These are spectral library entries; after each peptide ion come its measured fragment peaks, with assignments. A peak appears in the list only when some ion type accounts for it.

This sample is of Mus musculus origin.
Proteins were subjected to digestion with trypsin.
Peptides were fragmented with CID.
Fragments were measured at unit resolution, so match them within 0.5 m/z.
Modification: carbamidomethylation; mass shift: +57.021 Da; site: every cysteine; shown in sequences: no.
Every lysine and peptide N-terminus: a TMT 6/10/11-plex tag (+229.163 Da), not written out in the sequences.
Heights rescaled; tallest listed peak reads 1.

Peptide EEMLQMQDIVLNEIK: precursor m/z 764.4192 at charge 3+
376.2 0.406 y1
377.3 0.091 y1 isotope
489.3 0.312 y2
490.2 0.095 y2 isotope
617.9 0.234 b8++ or y3
651.0 0.084 y9++
674.5 0.436 b9++
724.1 0.803 b10++
732.1 0.248 b4 or y4
780.6 0.292 y11++ or b11++
845.3 0.123 y5
846.3 0.044 y5 isotope
860.2 0.092 b5
902.3 1.000 y13++
927.3 0.052 y6-NH3
944.5 0.076 y6
945.3 0.040 y6 isotope
958.8 0.726 b14++
Probability correct: 99%

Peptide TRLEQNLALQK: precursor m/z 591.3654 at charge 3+
376.1 0.940 y1
377.2 0.146 y1 isotope
486.1 0.233 b6++ or y2-H2O
504.1 0.653 y2
542.6 0.487 b7++
578.1 0.871 b8++
617.2 0.642 y3
618.1 0.162 y3 isotope
635.0 1.000 b9++
688.2 0.505 y4
689.2 0.250 y4 isotope
699.2 0.384 b10++
Probability correct: 95%

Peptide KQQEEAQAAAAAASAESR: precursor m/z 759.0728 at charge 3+
262.1 0.073 y2
422.1 0.028 b3++
462.1 0.027 y4
486.7 0.108 b4++
549.1 0.095 y5
551.3 0.256 b5++
586.8 0.233 b6++
620.1 0.156 y6
650.7 0.629 b7++
686.3 0.698 b8++
691.1 0.213 y7
692.3 0.048 y7 isotope
721.8 1.000 b9++
744.2 0.029 y8-H2O
753.2 0.276 parent-H2O+++
762.1 0.144 y8
763.1 0.051 y8 isotope
792.9 0.436 b11++
828.4 0.236 b12++
833.1 0.281 y9
834.2 0.076 y9 isotope
863.9 0.175 b13++
904.2 0.297 y10
905.2 0.097 y10 isotope
907.2 0.033 b14++
975.2 0.154 y11
976.2 0.079 y11 isotope
1007.5 0.229 b16++
1172.3 0.034 b6
1174.4 0.077 y13
1175.4 0.025 y13 isotope
Probability correct: 99%

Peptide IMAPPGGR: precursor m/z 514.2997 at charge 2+
175.1 0.069 y1
315.2 0.257 a1
343.2 0.484 b1 or y7++
386.1 0.033 y4
446.2 0.042 a2
474.2 0.420 b2
475.1 0.057 b2 isotope
483.1 0.557 y5
484.2 0.066 y5 isotope
505.3 0.423 parent-H2O++
517.1 0.059 a3
545.1 0.883 b3
546.0 0.144 b3 isotope
554.1 0.313 y6
555.1 0.043 y6 isotope
642.2 0.109 b4
685.1 1.000 y7
686.3 0.100 y7 isotope
796.2 0.097 b6
853.2 0.160 b7
854.2 0.026 b7 isotope
Probability correct: 99%